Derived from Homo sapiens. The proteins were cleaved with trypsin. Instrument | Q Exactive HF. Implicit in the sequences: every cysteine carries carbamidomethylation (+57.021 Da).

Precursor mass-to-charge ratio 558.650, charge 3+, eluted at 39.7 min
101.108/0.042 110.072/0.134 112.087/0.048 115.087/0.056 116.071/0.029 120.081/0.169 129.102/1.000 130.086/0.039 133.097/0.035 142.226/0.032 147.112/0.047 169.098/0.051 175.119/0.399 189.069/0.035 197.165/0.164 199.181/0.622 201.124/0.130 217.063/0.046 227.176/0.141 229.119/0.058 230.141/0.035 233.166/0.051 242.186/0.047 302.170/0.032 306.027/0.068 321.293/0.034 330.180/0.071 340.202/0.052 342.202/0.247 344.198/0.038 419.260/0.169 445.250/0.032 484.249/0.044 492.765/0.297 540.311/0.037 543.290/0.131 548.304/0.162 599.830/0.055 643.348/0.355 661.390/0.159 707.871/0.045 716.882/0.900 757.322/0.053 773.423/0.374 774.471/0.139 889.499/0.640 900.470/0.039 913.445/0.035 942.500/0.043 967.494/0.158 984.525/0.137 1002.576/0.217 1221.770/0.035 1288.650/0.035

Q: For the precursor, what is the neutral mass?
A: 1672.928 Da, i.e. (m/z − 1.00728) × 3.

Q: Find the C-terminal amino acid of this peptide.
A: It is arginine (R).

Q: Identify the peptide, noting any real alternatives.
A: KLFSLTPAEVEQRR
Reliability: very high
Competing matches: none close

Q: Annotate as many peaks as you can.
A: 101.11 (a_1); 112.09 (imm. R-NH3); 120.08 (imm. F); 175.12 (y_1); 230.14 (y_3^2); 242.19 (b_2); 302.17 (internal SLT); 344.20 (y_5^2); 484.25 (y_8-NH3^2); 492.77 (y_8^2); 543.29 (y_9^2); 599.83 (y_10^2); 643.35 (y_11^2); 707.87 (y_12-H2O^2); 716.88 (y_12^2); 773.42 (y_13^2); 967.49 (y_8-NH3); 984.53 (y_8)
Probably mixed in: ILDLIESGKK (2+, m/z 558.34): 147.11 (y_1); 227.18 (b_2); 342.20 (b_3); 419.26 (y_4); 548.30 (y_5); 661.39 (y_6); 774.47 (y_7); 889.50 (y_8); 1002.58 (y_9)